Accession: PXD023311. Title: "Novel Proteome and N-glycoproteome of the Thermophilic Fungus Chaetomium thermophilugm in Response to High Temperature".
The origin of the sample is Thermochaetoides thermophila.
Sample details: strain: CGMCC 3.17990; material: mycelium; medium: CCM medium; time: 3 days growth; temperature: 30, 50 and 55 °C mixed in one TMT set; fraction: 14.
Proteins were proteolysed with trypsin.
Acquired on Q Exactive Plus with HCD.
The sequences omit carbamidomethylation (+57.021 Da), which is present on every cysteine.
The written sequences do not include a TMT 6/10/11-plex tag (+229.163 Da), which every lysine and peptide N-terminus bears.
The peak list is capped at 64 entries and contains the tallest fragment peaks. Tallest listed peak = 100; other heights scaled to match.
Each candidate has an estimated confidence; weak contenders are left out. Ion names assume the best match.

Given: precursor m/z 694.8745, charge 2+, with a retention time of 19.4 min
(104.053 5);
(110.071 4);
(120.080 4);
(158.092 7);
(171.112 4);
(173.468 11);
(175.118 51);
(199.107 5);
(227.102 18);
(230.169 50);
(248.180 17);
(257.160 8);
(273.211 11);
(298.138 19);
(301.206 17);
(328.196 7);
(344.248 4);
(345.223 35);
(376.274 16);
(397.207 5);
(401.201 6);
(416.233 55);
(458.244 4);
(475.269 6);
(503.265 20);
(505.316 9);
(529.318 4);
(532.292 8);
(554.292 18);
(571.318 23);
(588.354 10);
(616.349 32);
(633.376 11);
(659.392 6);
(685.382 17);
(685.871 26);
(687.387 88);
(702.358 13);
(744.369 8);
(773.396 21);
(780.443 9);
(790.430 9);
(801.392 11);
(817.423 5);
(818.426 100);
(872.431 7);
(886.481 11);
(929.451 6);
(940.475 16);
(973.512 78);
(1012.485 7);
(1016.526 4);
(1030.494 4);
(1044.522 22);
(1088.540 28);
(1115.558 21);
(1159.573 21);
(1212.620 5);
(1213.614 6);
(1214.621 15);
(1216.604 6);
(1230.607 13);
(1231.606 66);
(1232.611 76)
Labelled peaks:
mz,ion
104.053,immonium M
158.092,y1-17
171.112,AV internal
175.118,y1
199.107,PE-28 internal
227.102,PE internal
230.169,whole tag
257.160,y2-17
273.211,a1
298.138,PEA internal
301.206,b1
328.196,y3-17
345.223,y3
397.207,PEAV internal
416.233,b2
475.269,a3
503.265,b3
554.292,y5-17
571.318,y5
588.354,a4
616.349,b4
659.392,a5
685.871,parent-18^2
687.387,b5
702.358,y6
773.396,y7
790.430,a6
818.426,b6
886.481,y8
973.512,y9
1016.526,a8
1044.522,b8
1088.540,y10
1115.558,b9
1214.621,b10
Putative IDs:
- ADSLAMPEAVR - 99%
Mods: only the fixed ones; Precursor error: +0.9 ppm; Bonds covered: 9 of 10; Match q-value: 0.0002; Protein's organism: Chaetomium thermophilum; Measured neutral mass: 1387.734 Da